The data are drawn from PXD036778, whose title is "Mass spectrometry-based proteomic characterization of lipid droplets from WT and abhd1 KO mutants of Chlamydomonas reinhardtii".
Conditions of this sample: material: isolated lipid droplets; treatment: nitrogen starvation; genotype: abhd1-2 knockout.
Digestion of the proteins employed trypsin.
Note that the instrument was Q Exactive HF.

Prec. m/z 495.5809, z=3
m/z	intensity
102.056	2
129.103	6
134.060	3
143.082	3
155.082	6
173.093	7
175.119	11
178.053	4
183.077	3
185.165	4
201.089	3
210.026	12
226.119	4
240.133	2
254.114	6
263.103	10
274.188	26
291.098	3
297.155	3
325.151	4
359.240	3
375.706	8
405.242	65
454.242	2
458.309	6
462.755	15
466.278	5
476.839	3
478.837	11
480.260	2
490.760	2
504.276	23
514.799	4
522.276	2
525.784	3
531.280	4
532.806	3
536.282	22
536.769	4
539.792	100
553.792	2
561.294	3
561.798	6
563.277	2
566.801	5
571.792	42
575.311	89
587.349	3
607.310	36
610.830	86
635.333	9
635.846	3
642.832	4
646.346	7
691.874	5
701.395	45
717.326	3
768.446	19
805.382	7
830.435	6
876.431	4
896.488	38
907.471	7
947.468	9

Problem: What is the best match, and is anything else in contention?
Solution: {"EAAAAM(+15.99)DLRHEVR": "very high"}

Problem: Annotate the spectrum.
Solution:
102.056,a1
173.093,a2
175.119,y1
183.077,b2-H2O
201.089,b2
254.114,b3-H2O
274.188,y2
325.151,b4-H2O
405.242,y6++
454.242,y7-NH3++
462.755,y7++
522.276,y4-H2O
539.792,y9-CH4SO++
563.277,y9-NH3++
571.792,y9++
575.311,y10-CH4SO++
607.310,y10++
610.830,y11-CH4SO++
642.832,y11++
907.471,y7-NH3

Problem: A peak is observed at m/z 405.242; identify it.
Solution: m/z 405.242: y6++, the last 6 residues (LRHEVR), charge 2+.

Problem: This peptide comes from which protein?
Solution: Alpha-1,3/1,6-mannosyltransferase ALG2 (CHLRE_02g095147v5, A0A2K3E1V4), residues 311 to 323.

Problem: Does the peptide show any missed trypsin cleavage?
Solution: The sequence shows 1: after R9.